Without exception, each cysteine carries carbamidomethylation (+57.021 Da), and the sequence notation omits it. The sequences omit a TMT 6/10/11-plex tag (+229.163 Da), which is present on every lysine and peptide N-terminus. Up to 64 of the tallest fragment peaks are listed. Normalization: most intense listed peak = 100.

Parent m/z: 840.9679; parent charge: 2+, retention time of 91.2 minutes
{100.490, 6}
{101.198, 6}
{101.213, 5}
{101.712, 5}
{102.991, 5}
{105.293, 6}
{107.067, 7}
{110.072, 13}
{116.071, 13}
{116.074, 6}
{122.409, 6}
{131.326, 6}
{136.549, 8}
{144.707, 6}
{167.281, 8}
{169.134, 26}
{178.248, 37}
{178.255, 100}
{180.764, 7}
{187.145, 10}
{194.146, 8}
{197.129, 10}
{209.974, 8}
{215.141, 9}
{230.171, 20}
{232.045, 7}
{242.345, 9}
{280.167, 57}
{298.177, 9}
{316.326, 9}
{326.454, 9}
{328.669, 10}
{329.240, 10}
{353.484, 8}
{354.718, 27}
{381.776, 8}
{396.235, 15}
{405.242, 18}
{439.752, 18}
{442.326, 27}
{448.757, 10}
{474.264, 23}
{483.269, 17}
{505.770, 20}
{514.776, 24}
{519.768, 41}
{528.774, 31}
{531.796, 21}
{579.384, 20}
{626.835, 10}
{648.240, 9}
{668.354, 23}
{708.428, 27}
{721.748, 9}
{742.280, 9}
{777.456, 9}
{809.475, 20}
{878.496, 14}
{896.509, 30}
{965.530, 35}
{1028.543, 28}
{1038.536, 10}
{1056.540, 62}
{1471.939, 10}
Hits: {"VLHETSCPVTIVP": 0.99}
Mass error: +5.5 ppm; Matched intensity: 47%; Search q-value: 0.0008; Residues the ladder does not order: P8-V9, T10-I11
What each peak is: 110.072 -> imm(H), 116.071 -> y_1, 197.129 -> y_2-H2O, 215.141 -> y_2, 230.171 -> tag ion, 280.167 -> int PVT-H2O, 298.177 -> int PVT, 329.240 -> b_1, 439.752 -> b_6-H2O 2+, 442.326 -> b_2, 448.757 -> b_6 2+, 519.768 -> b_7-H2O 2+, 528.774 -> b_7 2+, 579.384 -> b_3, 626.835 -> b_9 2+, 668.354 -> b_10-H2O 2+, 708.428 -> b_4, 809.475 -> b_5, 878.496 -> b_6-H2O, 896.509 -> b_6, 1028.543 -> a_7, 1038.536 -> b_7-H2O, 1056.540 -> b_7

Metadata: Sample from Desulfitobacterium hafniense DCB-2. Sample conditions: strain: DCB-2; material: cells; extract: OFF-Gel peptide fraction; fraction: 03. For digestion, trypsin was used. Peptides were fragmented with HCD and the spectra were recorded on Orbitrap Fusion Lumos.